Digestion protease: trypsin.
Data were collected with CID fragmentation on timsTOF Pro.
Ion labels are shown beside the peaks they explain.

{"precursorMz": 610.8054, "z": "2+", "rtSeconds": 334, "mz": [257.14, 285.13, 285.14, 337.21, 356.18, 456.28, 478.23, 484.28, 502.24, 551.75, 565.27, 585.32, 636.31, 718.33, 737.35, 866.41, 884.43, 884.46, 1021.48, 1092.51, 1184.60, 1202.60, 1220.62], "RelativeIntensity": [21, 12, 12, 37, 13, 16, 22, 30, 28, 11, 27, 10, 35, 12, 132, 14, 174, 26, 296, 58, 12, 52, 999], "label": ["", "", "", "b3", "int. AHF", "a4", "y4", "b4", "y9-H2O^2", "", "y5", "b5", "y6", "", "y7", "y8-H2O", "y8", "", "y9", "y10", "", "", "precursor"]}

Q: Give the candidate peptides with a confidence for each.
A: KAHFTASSSER
Estimated probability: 99%

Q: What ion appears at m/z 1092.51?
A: The annotation at m/z 1092.51 is y10, which stands for the last 10 residues (AHFTASSSER), charge 1+.

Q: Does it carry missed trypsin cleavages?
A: 1 found, after K1.